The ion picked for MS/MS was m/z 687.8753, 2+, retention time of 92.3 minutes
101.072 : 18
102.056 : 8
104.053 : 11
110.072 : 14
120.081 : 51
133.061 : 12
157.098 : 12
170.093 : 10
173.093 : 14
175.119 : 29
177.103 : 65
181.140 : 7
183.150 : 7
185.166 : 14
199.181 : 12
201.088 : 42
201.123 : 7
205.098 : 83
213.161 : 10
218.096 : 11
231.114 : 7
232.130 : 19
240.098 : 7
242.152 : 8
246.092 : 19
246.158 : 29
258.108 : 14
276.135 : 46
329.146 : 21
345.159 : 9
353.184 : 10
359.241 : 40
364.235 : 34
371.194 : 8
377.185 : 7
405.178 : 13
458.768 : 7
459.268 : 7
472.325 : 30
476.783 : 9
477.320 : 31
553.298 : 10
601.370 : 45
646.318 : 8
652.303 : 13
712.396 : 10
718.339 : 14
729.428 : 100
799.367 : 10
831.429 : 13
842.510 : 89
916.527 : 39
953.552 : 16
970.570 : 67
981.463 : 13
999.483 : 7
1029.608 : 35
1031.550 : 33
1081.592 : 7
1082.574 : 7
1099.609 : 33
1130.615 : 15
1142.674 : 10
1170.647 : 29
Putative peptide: GFAEQLQEIIAR (99%)
Elemental formula: C61H99N17O19
Calculated mass: 1373.7303 Da
Precursor error: +4.2 ppm
Bond coverage: 10 of 11
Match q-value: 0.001
Source protein: ATP-dependent RNA helicase DDX54 (DDX54, Q8TDD1)
Residues: 256-267
Measured neutral mass: 1373.736 Da
Peptide ends: one end was not made by the enzyme
Order not shown by the fragments: G1-F2
Explained peaks:
| m/z | ion |
|---|---|
| 175.119 | y1 |
| 246.158 | y2 |
| 359.241 | y3 |
| 472.325 | y4 |
| 601.370 | y5 |
| 729.428 | y6 |
| 842.510 | y7 |
| 970.570 | y8 |
| 1099.609 | y9 |
| 1170.647 | y10 |
| 205.098 | b2 |
| 276.135 | b3 |
| 405.178 | b4 |
| 646.318 | b6 |
| 712.396 | y6-NH3 |
| 953.552 | y8-NH3 |
| 476.783 | y8-H2O++ |
| 999.483 | b9-NH3 |
| 177.103 | a2 |
| 377.185 | a4 |
| 173.093 | internal-AE-CO |
| 201.088 | internal-AE |
| 240.098 | internal-EQ-H2O |
| 242.152 | internal-QL |
| 258.108 | internal-EQ |
| 329.146 | internal-AEQ |
| 353.184 | internal-EQL-H2O |
| 371.194 | internal-EQL |
| 101.072 | immonium Q |
| 102.056 | immonium E |
| 120.081 | immonium F |

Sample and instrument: Biological source: Homo sapiens. Experimental condition: strain: SNU-16; material: cells; health: stomach cancer; fraction: fraction 6. Protease for the digest: trypsin. For these measurements the instrument was Q Exactive and fragmentation was done by HCD.